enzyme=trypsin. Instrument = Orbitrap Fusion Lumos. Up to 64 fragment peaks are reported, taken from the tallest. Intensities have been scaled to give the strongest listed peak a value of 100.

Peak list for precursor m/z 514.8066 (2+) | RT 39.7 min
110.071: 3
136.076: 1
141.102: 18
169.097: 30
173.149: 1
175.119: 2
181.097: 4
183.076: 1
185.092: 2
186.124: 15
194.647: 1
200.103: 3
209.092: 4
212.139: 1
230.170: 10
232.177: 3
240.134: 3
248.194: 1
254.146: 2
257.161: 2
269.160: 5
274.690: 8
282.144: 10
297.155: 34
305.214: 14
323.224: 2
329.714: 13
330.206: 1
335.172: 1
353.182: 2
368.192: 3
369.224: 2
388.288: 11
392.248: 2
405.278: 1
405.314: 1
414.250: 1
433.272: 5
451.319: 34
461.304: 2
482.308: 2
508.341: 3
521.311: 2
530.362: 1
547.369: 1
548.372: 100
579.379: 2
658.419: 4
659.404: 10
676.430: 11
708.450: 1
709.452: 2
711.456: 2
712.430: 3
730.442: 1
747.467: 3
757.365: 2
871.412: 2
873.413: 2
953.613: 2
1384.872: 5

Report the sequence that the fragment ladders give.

The 2+ precursor at m/z 514.8066 corresponds to a neutral mass of 1027.599 Da.

Starting from water plus a proton (19.018), the y series reads from the C-terminus:
y1 451.319: +432.301 = K(+304.21)
y2 548.372: +97.053 = P
y3 676.430: +128.058 = Q
y4 747.467: +71.037 = A
The whole peptide (MH+) lies 281.14 above the last y ion, matching residues not identified by this step

In the b series, reading runs from the N-terminus and begins at a proton (1.007):
b2 185.092: +184.085 = a gap that could be P + S
b3 282.144: +97.052 = P
b4 353.182: +71.038 = A
End of the b ladder to MH+ - H2O: 657.41 = residues not identified by this step

So far the sequence reads <184.085>PAQPK[TMTpro], with masses in place of the unread parts.

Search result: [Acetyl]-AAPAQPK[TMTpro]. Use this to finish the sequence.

184.085 Da is [Acetyl]-AA, whose residues add up to 184.085.
Its calculated mass is 1027.599 Da, and the precursor gives 1027.599.

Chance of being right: 99%
Fragment ions: 451.319 is y1, 548.372 is y2, 676.430 is y3, 747.467 is y4, 185.092 is b2, 282.144 is b3, 353.182 is b4, 530.362 is y2-H2O, 658.419 is y3-H2O, 659.404 is y3-NH3, 730.442 is y4-NH3, 414.250 is y5-NH3++, 335.172 is b4-H2O, 254.146 is a3, 141.102 is internal AP-CO, 169.097 is internal AP, 200.103 is internal AQ, 240.134 is internal APA, 297.155 is internal PAQ, 368.192 is internal APAQ, 305.214 is cleaved tag